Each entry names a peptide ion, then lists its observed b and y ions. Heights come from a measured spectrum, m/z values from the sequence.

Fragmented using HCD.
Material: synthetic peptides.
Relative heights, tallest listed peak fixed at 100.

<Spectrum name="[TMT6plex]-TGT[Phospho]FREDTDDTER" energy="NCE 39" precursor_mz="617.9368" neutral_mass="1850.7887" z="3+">
<mz_array>175.119 304.162 331.218 388.239 405.209 520.236 568.744 635.263 642.279 736.311 851.338 980.380</mz_array>
<intensity_array>100 7 10 15 95 47 3 15 30 38 17 16</intensity_array>
<ion>"y1+" "y2+" "b1+" "b2+" "y3+" "y4+" "y9++" "y5+" "y10++" "y6+" "y7+" "y8+"</ion>
</Spectrum>

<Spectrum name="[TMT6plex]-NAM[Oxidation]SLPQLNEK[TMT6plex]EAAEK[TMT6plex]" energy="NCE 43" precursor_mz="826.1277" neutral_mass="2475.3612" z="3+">
<mz_array>344.213 376.276 415.250 505.318 562.286 576.355 631.871 647.393 649.318 688.893 745.435 762.402 776.435 809.464 857.991 914.533 986.532 987.513 1133.693 1262.736 1376.779</mz_array>
<intensity_array>100 74 71 28 12 29 6 36 21 7 7 9 22 2 32 10 2 2 5 2 5</intensity_array>
<ion>"b1+" "y1+" "b2+" "y2+" "b3+" "y3+" "y7++" "y4+" "b4+" "y8++" "y9++" "b5+" "y5+" "y10++" "y11++" "y12++" "b14++" "b7+" "y6+" "y7+" "y8+"</ion>
</Spectrum>

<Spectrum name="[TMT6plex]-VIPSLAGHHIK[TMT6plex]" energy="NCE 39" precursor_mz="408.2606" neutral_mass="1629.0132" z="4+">
<mz_array>313.713 329.239 376.276 382.242 410.753 442.323 446.272 489.360 502.814 539.375 546.330 594.856 626.407 739.492 763.478 820.499 891.536</mz_array>
<intensity_array>29 95 66 11 5 100 18 65 6 2 9 1 59 2 1 1 1</intensity_array>
<ion>"y3++" "b1+" "y1+" "y4++" "y5++" "b2+" "y6++" "y2+" "y7++" "b3+" "y8++" "y9++" "b4+" "b5+" "y4+" "y5+" "y6+"</ion>
</Spectrum>

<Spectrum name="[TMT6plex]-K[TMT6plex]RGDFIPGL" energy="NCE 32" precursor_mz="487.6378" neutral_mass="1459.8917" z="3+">
<mz_array>132.102 189.123 286.176 372.268 458.292 531.827 588.369 636.895 665.406</mz_array>
<intensity_array>6 2 61 2 41 60 100 1 24</intensity_array>
<ion>"y1+" "y2+" "y3+" "b2++" "b4++" "b5++" "b6++" "b7++" "b8++"</ion>
</Spectrum>

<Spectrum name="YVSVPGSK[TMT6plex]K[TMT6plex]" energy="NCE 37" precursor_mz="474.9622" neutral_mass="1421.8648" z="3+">
<mz_array>263.139 350.171 376.276 410.786 439.297 487.824 537.358 580.874 630.408 974.640</mz_array>
<intensity_array>11 5 4 2 10 100 4 20 1 2</intensity_array>
<ion>"b2+" "b3+" "y1+" "y3++" "y4++" "y5++" "y6++" "y7++" "y8++" "y5+"</ion>
</Spectrum>

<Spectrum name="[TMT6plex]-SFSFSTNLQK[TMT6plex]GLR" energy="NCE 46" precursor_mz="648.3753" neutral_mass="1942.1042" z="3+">
<mz_array>175.119 288.203 317.202 345.224 415.774 464.271 472.316 529.338 551.303 623.377 696.912 698.371 702.482 740.428 785.403 799.951 813.962 830.541 885.004 886.451 943.625 1000.494 1057.668 1113.578 1158.716 1241.636 1245.748 1392.816 1479.848</mz_array>
<intensity_array>76 7 61 19 2 50 4 4 100 6 4 47 9 8 36 2 5 10 4 19 9 36 13 9 11 6 20 9 8</intensity_array>
<ion>"y1+" "y2+" "b1+" "y3+" "y5++" "b2+" "y6++" "y7++" "b3+" "y9++" "y10++" "b4+" "y4+" "y11++" "b5+" "b10++" "y12++" "y5+" "b12++" "b6+" "y6+" "b7+" "y7+" "b8+" "y8+" "b9+" "y9+" "y10+" "y11+"</ion>
</Spectrum>